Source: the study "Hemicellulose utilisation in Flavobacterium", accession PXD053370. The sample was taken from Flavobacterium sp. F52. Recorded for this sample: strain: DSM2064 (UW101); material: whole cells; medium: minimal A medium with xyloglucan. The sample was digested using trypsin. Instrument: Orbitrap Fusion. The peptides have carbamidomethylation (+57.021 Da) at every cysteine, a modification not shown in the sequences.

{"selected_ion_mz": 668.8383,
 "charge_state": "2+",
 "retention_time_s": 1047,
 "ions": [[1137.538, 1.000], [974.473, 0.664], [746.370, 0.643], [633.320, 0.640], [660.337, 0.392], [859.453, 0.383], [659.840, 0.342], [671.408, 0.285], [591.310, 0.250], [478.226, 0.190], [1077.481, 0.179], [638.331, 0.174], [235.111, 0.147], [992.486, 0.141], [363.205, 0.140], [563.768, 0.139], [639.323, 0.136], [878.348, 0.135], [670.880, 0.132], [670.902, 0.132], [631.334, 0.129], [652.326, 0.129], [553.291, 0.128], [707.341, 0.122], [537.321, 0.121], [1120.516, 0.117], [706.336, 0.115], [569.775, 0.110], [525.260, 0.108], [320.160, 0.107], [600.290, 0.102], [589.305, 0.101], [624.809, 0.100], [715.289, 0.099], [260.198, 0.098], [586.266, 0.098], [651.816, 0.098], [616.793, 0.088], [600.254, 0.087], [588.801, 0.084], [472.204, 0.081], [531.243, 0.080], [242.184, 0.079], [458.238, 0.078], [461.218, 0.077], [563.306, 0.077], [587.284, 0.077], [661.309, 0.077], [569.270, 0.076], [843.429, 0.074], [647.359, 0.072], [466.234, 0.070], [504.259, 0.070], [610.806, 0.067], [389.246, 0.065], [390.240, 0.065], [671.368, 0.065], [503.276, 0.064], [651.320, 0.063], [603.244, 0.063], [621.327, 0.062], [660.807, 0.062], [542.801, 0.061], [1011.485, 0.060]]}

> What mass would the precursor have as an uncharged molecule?
The m/z less the proton mass (1.00728), all multiplied by 2, is 1335.662 Da.

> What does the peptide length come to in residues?
A total of 11 residues.

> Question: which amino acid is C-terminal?
Lysine (K).

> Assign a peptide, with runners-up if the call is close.
AKYDLDQNEIK, probability 0.99

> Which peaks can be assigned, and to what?
242.184 -> y2-H2O; 260.198 -> y2; 363.205 -> b3; 389.246 -> y3; 472.204 -> internal DLDQ; 478.226 -> b4; 503.276 -> y4; 569.270 -> y9^2+; 587.284 -> b10-NH3^2+; 591.310 -> b5; 624.809 -> y10-NH3^2+; 631.334 -> y5; 633.320 -> y10^2+; 659.840 -> prec-H2O^2+; 660.337 -> prec-NH3^2+; 706.336 -> b6; 746.370 -> y6; 859.453 -> y7; 974.473 -> y8; 1077.481 -> b9; 1120.516 -> y9-NH3; 1137.538 -> y9

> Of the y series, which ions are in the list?
y2, y3, y4, y5, y6, y7, y8, y9 and y10.

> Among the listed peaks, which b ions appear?
b3, b4, b5, b6 and b9.